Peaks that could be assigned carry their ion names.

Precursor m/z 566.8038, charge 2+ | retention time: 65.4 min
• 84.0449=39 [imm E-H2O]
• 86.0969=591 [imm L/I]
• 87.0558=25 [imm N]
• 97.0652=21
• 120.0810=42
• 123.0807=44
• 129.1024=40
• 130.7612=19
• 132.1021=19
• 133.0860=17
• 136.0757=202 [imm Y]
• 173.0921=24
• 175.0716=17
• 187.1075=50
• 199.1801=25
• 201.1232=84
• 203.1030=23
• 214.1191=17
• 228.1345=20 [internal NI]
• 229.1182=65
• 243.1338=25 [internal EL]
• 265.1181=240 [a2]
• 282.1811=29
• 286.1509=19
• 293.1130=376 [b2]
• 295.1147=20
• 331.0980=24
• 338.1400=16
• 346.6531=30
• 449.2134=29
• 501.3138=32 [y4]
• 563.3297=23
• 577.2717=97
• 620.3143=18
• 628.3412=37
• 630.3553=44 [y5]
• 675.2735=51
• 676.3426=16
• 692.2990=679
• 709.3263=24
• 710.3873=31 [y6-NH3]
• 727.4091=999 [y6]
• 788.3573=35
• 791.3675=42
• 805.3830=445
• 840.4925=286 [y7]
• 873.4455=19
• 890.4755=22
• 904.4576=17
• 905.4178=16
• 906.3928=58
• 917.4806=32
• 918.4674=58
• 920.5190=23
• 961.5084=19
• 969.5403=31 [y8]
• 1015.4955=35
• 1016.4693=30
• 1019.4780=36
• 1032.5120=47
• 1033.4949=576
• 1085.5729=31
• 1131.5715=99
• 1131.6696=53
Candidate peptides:
1. YELPENIRV - firm
Molecular formula: C51H81N13O16; Cleavages seen: 5 of 8; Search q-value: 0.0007; From protein: Splicing factor C9orf78 (C9orf78, Q9NZ63); Residues: 147-155; Organism: Homo sapiens; Observed mass: 1131.593 Da; Order not shown by the fragments: N6-V9

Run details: This one is from Homo sapiens. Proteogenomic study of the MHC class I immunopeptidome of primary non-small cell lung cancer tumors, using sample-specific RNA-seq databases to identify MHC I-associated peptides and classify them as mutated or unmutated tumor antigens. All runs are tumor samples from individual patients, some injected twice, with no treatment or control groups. Sample details: material: lung tumor tissue; clinical group: non-small cell lung carcinoma; extract: MHC class I immunoprecipitation (W6/32), eluted peptides. A protease was not used on the sample before the peptides were measured. Mass spectrometer: orbitrap.